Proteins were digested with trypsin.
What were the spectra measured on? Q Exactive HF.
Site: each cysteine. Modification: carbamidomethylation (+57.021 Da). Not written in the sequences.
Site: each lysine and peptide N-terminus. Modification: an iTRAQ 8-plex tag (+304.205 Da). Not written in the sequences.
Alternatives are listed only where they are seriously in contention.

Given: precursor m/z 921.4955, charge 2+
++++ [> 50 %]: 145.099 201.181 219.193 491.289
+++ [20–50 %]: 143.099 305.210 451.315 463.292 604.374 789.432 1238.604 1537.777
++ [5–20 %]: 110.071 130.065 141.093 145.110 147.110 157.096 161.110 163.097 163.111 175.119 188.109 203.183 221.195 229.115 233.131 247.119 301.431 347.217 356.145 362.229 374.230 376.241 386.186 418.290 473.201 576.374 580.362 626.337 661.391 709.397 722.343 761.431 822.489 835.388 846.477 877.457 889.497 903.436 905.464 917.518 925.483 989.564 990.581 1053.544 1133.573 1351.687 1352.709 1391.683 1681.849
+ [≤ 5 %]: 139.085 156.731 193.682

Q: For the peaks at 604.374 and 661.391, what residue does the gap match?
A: Measured gap 57.017 versus residue mass 57.021: a match to glycine (G).

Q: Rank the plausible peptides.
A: WIGQGASEEEK
Confidence: 99%

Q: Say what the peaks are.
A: 305.210 = tag ion, 451.315 = y1, 463.292 = a1, 491.289 = b1, 576.374 = a2, 580.362 = y2, 604.374 = b2, 661.391 = b3, 709.397 = y3, 846.477 = b5, 917.518 = b6, 925.483 = y5, 1053.544 = y7, 1133.573 = b8, 1238.604 = y9, 1351.687 = y10, 1391.683 = b10

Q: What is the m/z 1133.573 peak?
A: The peak at m/z 1133.573 is the ion b8, which here means the first 8 residues (WIGQGASE), charge 1+.

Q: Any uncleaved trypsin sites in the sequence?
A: No missed sites.

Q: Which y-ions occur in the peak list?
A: y1, y2, y3, y5, y7, y9 and y10.

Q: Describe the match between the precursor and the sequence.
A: The error is -0.9 ppm relative to the theoretical m/z of 921.4963.